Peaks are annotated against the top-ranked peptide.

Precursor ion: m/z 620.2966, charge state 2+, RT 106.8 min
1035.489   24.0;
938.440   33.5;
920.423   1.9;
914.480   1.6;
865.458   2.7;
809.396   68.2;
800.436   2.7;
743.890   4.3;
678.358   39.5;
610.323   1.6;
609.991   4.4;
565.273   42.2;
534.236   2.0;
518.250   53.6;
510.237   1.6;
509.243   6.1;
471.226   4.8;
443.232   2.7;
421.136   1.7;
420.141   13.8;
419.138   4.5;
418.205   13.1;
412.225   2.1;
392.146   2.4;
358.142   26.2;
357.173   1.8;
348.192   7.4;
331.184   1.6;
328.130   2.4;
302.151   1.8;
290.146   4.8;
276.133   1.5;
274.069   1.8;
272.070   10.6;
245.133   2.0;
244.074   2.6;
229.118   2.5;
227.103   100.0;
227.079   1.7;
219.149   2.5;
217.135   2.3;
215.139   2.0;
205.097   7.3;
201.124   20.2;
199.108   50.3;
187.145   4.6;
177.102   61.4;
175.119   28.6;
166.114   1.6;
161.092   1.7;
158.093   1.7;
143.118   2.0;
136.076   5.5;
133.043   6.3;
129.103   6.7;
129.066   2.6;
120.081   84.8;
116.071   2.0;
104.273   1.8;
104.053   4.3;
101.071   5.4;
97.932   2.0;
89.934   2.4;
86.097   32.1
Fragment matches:
y1	175.119
y2	290.146
y3	418.205
y4	565.273
y5	678.358
y6	809.396
y7	938.440
y8	1035.489
y8^2	518.250
b2	205.097
b3	302.151
y1-NH3	158.093
y7-H2O	920.423
y8-H2O^2	509.243
a2	177.102
int(PE-CO)	199.108
int(ML-CO)	217.135
int(PE)	227.103
int(ML)	245.133
int(FQ)	276.133
int(PEM)	358.142
int(PEML)	471.226
imm. L/I	86.097
imm. Q	101.071
imm. M	104.053
imm. F	120.081
Proposed sequence: GFPEMLFQDR
Chance of being right: 99%
PTMs: none; Formula: C56H82N14O16S; Monoisotopic mass: 1238.5754 Da; Intensity explained: 83%; Source protein: Lysozyme (NEMVEDRAFT_v1g242983, A7S5E7)

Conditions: Source organism: Nematostella vectensis. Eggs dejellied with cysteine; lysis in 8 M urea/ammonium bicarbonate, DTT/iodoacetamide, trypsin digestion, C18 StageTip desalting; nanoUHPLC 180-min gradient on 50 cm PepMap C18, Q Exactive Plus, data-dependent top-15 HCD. The proteins had been digested by trypsin. Tandem mass spectra were obtained by HCD.